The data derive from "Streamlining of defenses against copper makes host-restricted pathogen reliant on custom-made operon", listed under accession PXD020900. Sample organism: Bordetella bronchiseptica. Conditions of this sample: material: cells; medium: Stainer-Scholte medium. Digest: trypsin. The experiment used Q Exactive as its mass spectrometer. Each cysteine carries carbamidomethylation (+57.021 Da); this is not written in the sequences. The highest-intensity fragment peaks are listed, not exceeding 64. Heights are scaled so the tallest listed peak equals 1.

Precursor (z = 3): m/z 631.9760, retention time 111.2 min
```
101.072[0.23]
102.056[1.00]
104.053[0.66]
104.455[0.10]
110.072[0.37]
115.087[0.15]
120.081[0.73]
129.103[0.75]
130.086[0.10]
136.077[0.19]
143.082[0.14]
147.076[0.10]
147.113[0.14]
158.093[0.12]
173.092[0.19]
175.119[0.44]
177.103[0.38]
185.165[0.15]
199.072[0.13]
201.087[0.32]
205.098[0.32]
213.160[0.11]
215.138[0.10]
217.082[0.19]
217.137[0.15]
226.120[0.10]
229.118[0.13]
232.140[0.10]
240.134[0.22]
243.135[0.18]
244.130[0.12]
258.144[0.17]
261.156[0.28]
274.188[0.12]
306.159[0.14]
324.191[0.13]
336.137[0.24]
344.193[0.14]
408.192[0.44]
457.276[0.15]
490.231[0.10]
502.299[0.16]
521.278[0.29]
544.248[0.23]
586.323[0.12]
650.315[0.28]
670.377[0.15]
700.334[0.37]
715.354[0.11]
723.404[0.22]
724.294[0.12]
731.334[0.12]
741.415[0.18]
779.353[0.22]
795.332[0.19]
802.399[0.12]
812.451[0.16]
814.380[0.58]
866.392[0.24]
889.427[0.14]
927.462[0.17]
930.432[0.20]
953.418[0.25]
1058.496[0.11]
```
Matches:
1) EKLVEAAAESSEELM(+15.99)NK (secure, 99%)
Modified residues: oxidation on M15
Calculated mass: 1892.9037 Da
Precursor mass error: +1.3 ppm
Share of listed intensity explained: 44%
Bond coverage: 12 of 16
Species: Bordetella bronchiseptica
Precursor neutral mass: 1892.906 Da
Order not shown by the fragments: E1-K2, L3-A6
Identified fragments:
```
101.072[0.23] "none"
102.056[1.00] "a1"
104.053[0.66] "immonium M"
104.455[0.10] "none"
110.072[0.37] "none"
115.087[0.15] "none"
120.081[0.73] "none"
129.103[0.75] "y1-H2O"
130.086[0.10] "y1-NH3"
136.077[0.19] "none"
143.082[0.14] "none"
147.076[0.10] "none"
147.113[0.14] "y1"
158.093[0.12] "none"
173.092[0.19] "none"
175.119[0.44] "none"
177.103[0.38] "none"
185.165[0.15] "none"
199.072[0.13] "none"
201.087[0.32] "none"
205.098[0.32] "none"
213.160[0.11] "none"
215.138[0.10] "none"
217.082[0.19] "none"
217.137[0.15] "none"
226.120[0.10] "none"
229.118[0.13] "none"
232.140[0.10] "none"
240.134[0.22] "b2-H2O"
243.135[0.18] "none"
244.130[0.12] "y2-NH3"
258.144[0.17] "b2"
261.156[0.28] "y2"
274.188[0.12] "none"
306.159[0.14] "none"
324.191[0.13] "none"
336.137[0.24] "none"
344.193[0.14] "y3-CH4SO"
408.192[0.44] "y3"
457.276[0.15] "y4-CH4SO"
490.231[0.10] "none"
502.299[0.16] "none"
521.278[0.29] "y4"
544.248[0.23] "none"
586.323[0.12] "y5-CH4SO"
650.315[0.28] "y5"
670.377[0.15] "b6"
700.334[0.37] "none"
715.354[0.11] "none"
723.404[0.22] "b7-H2O"
724.294[0.12] "none"
731.334[0.12] "none"
741.415[0.18] "b7"
779.353[0.22] "y6"
795.332[0.19] "none"
802.399[0.12] "y7-CH4SO"
812.451[0.16] "b8"
814.380[0.58] "none"
866.392[0.24] "y7"
889.427[0.14] "y8-CH4SO"
927.462[0.17] "none"
930.432[0.20] "none"
953.418[0.25] "y8"
1058.496[0.11] "none"
```